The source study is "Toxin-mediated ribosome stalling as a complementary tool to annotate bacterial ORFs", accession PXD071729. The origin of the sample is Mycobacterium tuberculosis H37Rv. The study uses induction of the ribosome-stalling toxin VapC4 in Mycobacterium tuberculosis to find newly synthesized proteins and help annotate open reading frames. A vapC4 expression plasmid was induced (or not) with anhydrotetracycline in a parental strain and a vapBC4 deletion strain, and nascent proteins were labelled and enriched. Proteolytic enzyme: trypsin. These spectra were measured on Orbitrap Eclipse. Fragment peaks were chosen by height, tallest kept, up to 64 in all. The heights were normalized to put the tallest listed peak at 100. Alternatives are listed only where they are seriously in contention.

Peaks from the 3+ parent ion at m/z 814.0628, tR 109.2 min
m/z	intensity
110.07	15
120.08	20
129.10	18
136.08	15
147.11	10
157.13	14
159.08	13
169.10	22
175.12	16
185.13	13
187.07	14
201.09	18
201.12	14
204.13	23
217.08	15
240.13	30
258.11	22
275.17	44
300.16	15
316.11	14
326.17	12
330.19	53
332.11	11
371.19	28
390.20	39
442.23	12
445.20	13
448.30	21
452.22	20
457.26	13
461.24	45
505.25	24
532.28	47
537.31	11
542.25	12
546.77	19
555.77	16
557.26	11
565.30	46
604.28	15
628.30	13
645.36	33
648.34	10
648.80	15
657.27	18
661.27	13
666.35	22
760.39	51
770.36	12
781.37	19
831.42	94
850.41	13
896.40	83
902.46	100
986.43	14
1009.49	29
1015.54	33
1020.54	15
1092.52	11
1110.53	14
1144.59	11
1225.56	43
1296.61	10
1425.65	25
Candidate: PAAPDLTDDLTDAELAADLAADAGK, 99%
Error: +0.5 ppm
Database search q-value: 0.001
Source protein: 3'-phosphoadenosine 5'-phosphate phosphatase (cysQ, P9WKJ1)
Protein positions: 4-28
Organism: Mycobacterium tuberculosis
Observed mass: 2439.167 Da
Order not shown by the fragments: P1-A2, P4-D5
Matched peaks: 129.10 [y1-H2O], 147.11 [y1], 157.13 [int. LA-CO], 159.08 [int. DA-CO], 169.10 [b2], 185.13 [int. LA], 187.07 [int. DA], 201.09 [int. AE], 204.13 [y2], 217.08 [int. TD], 240.13 [b3], 258.11 [int. AAD], 275.17 [y3], 300.16 [int. ADL], 316.11 [int. DAE], 326.17 [int. PDL], 332.11 [int. TDD], 371.19 [int. LAAD], 390.20 [y4], 445.20 [int. DLTD], 452.22 [b5], 461.24 [y5], 532.28 [y6], 537.31 [a6], 542.25 [int. PDLTD], 565.30 [b6], 645.36 [y7], 648.34 [b7-H2O], 657.27 [int. PDLTDD], 666.35 [b7], 760.39 [y8], 781.37 [b8], 831.42 [y9], 896.40 [b9], 902.46 [y10], 1009.49 [b10], 1015.54 [y11], 1092.52 [b11-H2O], 1110.53 [b11], 1144.59 [y12], 1225.56 [b12], 1296.61 [b13], 1425.65 [b14]